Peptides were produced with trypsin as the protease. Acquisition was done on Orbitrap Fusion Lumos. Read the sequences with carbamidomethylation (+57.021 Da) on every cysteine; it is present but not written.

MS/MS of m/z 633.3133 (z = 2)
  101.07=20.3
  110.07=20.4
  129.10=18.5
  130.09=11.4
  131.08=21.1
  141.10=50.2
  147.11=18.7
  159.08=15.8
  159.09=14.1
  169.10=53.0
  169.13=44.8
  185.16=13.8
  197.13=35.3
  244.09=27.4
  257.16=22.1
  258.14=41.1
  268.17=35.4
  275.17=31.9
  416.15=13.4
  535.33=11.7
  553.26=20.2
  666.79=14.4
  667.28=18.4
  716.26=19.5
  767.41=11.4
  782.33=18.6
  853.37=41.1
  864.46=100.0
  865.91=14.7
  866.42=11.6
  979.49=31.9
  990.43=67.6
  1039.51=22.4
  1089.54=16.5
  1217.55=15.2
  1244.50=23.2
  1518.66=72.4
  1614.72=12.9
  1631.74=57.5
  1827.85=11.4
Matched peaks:
y(1) +K: 147.11
y(4) +LQF: 535.33
y(6) +TM: 767.41
y(7) +P: 864.46
y(8) +D: 979.49
b(2) +SA: 159.08
y(1)-H2O: 129.10
y(1)-NH3: 130.09
y(9)-H2O: 1089.54
a(2): 131.08
immonium Q: 101.07
Call: SAQDPTMLQFK
Estimated confidence: 50%
Could also be: SAQDPTMLFQK, 50%
These differ by one swap of neighbours.
Neutral mass: 1264.612 Da